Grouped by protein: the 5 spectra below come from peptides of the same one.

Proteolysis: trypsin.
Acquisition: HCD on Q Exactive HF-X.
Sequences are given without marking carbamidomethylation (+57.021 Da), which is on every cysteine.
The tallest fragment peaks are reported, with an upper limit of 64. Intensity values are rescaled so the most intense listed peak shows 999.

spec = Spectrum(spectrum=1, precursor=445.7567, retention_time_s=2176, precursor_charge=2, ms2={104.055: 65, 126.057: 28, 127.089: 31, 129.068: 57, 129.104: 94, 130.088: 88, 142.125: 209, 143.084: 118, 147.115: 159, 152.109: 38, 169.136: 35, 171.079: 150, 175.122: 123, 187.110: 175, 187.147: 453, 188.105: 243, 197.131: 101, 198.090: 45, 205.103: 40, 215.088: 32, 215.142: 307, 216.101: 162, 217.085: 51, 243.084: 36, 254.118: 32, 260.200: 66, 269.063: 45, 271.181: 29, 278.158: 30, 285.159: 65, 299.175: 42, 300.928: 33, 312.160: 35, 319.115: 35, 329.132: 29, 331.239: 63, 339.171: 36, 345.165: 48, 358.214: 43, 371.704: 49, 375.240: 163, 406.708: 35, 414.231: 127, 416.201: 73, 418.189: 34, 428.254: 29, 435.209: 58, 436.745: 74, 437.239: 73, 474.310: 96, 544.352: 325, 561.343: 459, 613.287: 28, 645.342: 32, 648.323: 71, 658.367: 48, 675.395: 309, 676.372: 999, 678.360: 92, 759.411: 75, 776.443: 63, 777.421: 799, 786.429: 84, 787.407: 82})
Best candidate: ITDSVSLR
Confidence: confident, 99%
Peak annotations: 175.122 [y1], 375.240 [y3], 474.310 [y4], 561.343 [y5], 676.372 [y6], 777.421 [y7], 215.142 [b2], 271.181 [y2-NH3], 358.214 [y3-NH3], 658.367 [y6-H2O], 759.411 [y7-H2O], 197.131 [b2-H2O], 312.160 [b3-H2O], 187.147 [a2], 437.239 [precursor-NH3++], 187.110 [internal-SV], 217.085 [internal-TD]
Probably co-isolated: NTMVNALK (2+), giving 147.115 [y1], 216.101 [b2], 260.200 [y2], 331.239 [y3], 544.352 [y5], 675.395 [y6], 776.443 [y7]

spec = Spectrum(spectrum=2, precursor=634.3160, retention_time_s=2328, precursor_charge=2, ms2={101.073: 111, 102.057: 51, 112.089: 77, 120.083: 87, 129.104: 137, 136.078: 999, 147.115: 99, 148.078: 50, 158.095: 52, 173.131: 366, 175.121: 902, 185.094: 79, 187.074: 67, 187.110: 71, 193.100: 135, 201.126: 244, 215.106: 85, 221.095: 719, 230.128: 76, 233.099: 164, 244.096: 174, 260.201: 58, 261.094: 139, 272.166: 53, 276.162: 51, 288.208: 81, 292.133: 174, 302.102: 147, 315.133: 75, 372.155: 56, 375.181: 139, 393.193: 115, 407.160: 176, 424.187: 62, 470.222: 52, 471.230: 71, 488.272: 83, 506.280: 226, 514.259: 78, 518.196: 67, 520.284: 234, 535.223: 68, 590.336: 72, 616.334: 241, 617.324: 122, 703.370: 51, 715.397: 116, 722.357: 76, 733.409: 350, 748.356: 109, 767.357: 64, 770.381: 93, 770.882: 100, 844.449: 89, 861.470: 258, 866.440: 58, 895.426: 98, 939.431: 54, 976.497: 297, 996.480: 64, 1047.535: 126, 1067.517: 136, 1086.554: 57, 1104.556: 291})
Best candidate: TVATFGNSDDIK
Confidence: probable, 90%
Peak annotations: 147.115 [y1], 260.201 [y2], 748.356 [y7], 895.426 [y8], 996.480 [y9], 1067.517 [y10], 201.126 [b2], 272.166 [b3], 520.284 [b5], 129.104 [y1-H2O], 173.131 [a2], 120.083 [Imm-F]

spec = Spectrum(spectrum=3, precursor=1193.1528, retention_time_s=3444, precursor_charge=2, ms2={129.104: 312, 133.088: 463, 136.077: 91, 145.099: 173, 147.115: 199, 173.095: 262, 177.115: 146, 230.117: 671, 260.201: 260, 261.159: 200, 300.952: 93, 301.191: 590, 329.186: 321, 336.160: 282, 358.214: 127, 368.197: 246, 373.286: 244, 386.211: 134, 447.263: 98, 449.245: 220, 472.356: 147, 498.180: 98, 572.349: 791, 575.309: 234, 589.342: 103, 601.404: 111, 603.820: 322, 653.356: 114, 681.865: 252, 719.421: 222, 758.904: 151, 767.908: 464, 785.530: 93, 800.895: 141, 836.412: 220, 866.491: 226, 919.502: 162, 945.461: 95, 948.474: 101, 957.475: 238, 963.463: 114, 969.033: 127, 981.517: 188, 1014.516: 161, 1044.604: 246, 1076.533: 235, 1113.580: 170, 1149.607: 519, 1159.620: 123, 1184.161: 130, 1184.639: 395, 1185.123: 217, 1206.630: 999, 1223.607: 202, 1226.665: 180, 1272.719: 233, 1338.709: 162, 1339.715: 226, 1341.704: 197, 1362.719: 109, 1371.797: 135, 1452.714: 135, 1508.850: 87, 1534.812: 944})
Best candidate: TAYIVTNNHVIDGSDAIEVILK
Confidence: confident, 99%
Peak annotations: 147.115 [y1], 260.201 [y2], 373.286 [y3], 472.356 [y4], 601.404 [y5], 785.530 [y7], 1044.604 [y10], 1272.719 [y12], 1371.797 [y13], 1508.850 [y14], 919.502 [y17++], 969.033 [y18++], 173.095 [b2], 336.160 [b3], 449.245 [b4], 1014.516 [b9], 1113.580 [b10], 1226.665 [b11], 1341.704 [b12], 800.895 [b15++], 836.412 [b16++], 957.475 [b18++], 129.104 [y1-H2O], 948.474 [b18-H2O++], 145.099 [a2], 1184.161 [precursor-H2O++], 1184.639 [precursor-NH3++], 447.263 [internal-AYIV], 136.077 [Imm-Y]

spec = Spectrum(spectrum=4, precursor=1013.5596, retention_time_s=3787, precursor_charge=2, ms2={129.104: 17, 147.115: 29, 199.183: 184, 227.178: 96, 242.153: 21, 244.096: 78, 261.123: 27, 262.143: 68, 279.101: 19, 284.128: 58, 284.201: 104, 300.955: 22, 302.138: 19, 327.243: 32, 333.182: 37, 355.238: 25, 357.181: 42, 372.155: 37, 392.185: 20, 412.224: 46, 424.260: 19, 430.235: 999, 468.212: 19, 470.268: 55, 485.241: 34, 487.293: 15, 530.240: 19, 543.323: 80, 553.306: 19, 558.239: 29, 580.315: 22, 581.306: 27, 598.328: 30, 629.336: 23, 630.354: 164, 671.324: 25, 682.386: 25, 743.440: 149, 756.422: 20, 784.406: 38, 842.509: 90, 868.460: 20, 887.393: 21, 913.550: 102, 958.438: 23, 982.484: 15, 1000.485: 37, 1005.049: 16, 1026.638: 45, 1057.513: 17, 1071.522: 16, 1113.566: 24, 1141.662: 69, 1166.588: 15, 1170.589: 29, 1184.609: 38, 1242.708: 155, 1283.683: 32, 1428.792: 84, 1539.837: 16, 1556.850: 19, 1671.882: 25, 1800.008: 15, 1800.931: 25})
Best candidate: LIGADQWTDLAVLSIPADK
Confidence: confident, 99%
Peak annotations: 147.115 [y1], 262.143 [y2], 333.182 [y3], 430.235 [y4], 543.323 [y5], 630.354 [y6], 743.440 [y7], 842.509 [y8], 913.550 [y9], 1026.638 [y10], 1141.662 [y11], 1242.708 [y12], 1428.792 [y13], 1556.850 [y14], 1671.882 [y15], 227.178 [b2], 284.201 [b3], 355.238 [b4], 470.268 [b5], 598.328 [b6], 784.406 [b7], 1000.485 [b9], 1113.566 [b10], 1184.609 [b11], 1283.683 [b12], 129.104 [y1-H2O], 412.224 [y4-H2O], 1539.837 [y14-NH3], 580.315 [b6-H2O], 581.306 [b6-NH3], 982.484 [b9-H2O], 199.183 [a2], 327.243 [a4], 1005.049 [precursor-NH3++], 242.153 [internal-IGA], 244.096 [internal-DQ], 284.128 [internal-PAD], 357.181 [internal-IGAD], 372.155 [internal-GADQ]

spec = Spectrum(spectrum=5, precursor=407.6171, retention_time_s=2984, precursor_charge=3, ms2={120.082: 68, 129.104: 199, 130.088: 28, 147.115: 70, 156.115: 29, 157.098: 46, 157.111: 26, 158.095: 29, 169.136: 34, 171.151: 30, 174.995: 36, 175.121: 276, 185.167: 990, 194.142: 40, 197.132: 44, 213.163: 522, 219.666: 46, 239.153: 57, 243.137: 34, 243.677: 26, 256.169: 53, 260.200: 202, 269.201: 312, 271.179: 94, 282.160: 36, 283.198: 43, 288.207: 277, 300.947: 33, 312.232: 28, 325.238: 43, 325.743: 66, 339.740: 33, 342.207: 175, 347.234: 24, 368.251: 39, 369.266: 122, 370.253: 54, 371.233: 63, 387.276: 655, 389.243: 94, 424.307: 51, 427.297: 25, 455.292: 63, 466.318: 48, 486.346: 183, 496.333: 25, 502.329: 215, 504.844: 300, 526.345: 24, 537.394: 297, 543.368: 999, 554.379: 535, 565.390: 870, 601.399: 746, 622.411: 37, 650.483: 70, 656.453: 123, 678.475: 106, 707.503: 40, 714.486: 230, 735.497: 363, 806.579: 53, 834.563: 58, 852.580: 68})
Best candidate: IVRPVLGVVLR
Confidence: confident, 99%
Peak annotations: 175.121 [y1], 288.207 [y2], 387.276 [y3], 194.142 [y3++], 486.346 [y4], 243.677 [y4++], 543.368 [y5], 656.453 [y6], 852.580 [y8], 504.844 [y9++], 554.379 [y10++], 213.163 [b2], 369.266 [b3], 466.318 [b4], 565.390 [b5], 283.198 [b5++], 678.475 [b6], 339.740 [b6++], 735.497 [b7], 368.251 [b7++], 834.563 [b8], 157.111 [y1-H2O], 158.095 [y1-NH3], 271.179 [y2-NH3], 370.253 [y3-NH3], 526.345 [y5-NH3], 496.333 [y9-NH3++], 185.167 [a2], 537.394 [a5], 650.483 [a6], 707.503 [a7], 129.104 [internal-GV-CO], 157.098 [internal-GV], 169.136 [internal-PV-CO], 197.132 [internal-PV], 256.169 [internal-GVV], 312.232 [internal-VVL]

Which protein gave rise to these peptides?
Trypsin-like peptidase domain-containing protein (RAK27_14345, A0AAW9KCJ5, Carnobacterium maltaromaticum).

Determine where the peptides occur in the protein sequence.
TAYIVTNNHVIDGSDAIEVILK (247-268), LIGADQWTDLAVLSIPADK (277-295), TVATFGNSDDIK (298-309), IVRPVLGVVLR (418-428), ITDSVSLR (482-489).

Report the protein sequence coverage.
14% coverage, from 72 of 524 residues.